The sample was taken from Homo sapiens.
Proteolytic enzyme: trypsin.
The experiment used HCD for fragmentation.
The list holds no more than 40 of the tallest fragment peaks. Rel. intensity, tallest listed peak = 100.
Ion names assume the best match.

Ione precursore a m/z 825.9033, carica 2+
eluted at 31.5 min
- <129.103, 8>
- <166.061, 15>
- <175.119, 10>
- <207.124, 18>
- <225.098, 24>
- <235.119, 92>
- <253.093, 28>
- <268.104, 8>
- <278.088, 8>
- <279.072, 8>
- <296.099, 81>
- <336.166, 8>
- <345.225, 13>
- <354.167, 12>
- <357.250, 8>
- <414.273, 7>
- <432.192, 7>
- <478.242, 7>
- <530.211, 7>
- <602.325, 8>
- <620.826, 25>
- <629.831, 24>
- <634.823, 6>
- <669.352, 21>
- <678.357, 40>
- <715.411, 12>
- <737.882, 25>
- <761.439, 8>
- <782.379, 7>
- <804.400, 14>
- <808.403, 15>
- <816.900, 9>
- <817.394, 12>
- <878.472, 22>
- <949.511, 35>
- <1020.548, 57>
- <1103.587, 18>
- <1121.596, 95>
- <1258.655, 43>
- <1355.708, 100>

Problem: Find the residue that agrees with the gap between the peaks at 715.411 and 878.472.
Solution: Gap 163.061: tyrosine (Y), residue mass 163.063.

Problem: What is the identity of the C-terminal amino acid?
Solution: Arginine, symbol R.

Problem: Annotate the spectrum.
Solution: y1 at 175.119, int HP-CO at 207.124, int HP at 235.119, a2 at 268.104, b2-H2O at 278.088, b2 at 296.099, int PHT at 336.166, y3 at 345.225, int PHTAA at 478.242, b4 at 530.211, y5 at 602.325, y11-H2O++ at 620.826, y11++ at 629.831, y12-H2O++ at 669.352, y12++ at 678.357, y6 at 715.411, y13-H2O++ at 737.882, prec-H2O++ at 816.900, prec-NH3++ at 817.394, y7 at 878.472, y8 at 949.511, y9 at 1020.548, y10-H2O at 1103.587, y10 at 1121.596, y11 at 1258.655, y12 at 1355.708

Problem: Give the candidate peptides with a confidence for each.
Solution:
- (carb)-DHPHTAAYLQELGR (confidence 99%)

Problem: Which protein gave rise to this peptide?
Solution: Putative peptidyl-tRNA hydrolase PTRHD1 (PTRHD1, Q6GMV3), residues 64 to 77.

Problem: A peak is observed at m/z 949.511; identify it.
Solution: The signal at m/z 949.511 corresponds to y8, namely the last 8 residues (AYLQELGR), charge 1+.

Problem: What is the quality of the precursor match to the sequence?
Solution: Expected m/z 825.9028; deviation +0.6 ppm.